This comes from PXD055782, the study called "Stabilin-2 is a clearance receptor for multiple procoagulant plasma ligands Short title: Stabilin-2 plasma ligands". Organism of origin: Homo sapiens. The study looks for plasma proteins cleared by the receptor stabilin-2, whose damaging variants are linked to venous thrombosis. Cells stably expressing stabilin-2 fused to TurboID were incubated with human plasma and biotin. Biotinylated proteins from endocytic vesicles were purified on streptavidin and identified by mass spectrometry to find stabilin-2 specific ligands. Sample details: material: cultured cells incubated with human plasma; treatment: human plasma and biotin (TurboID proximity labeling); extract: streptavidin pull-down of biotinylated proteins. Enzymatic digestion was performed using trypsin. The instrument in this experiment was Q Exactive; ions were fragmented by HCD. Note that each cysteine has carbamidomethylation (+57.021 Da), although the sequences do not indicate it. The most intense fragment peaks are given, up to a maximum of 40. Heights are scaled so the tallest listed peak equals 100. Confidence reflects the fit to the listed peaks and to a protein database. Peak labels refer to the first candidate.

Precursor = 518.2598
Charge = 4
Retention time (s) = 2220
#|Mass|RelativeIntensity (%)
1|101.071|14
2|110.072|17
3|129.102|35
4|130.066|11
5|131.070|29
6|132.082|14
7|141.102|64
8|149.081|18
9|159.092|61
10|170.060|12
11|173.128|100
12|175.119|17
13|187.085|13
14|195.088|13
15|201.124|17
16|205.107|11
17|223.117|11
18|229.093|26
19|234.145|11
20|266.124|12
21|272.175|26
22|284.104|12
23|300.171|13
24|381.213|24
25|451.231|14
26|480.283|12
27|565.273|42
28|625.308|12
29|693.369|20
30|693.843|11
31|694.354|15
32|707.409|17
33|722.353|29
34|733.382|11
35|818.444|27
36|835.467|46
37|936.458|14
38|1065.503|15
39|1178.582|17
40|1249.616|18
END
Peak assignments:
- y1 +R, 175.119
- y3 +FE, 451.231
- y4 +N, 565.273
- y5 +K, 693.369
- y7 +NE, 936.458
- y8 +E, 1065.503
- y9 +L, 1178.582
- y10 +A, 1249.616
- y10 2+, 625.308
- y11 2+ +H, 693.843
- y12 2+ +G, 722.353
- b2 +LW, 300.171
- a2, 272.175
- int(GHA), 266.124
- H immonium, 110.072
- W immonium, 159.092
Putative peptide: LWNNVGHALENEKNFER
Estimated confidence: 99%
Other possibilities: none close
Modified residues: none
Formula: C91H136N28O28
Precursor mass error: +1.1 ppm
Share of listed intensity explained: 38%
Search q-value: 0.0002
From protein: Protein O-mannosyl-transferase TMTC3 (TMTC3, Q6ZXV5)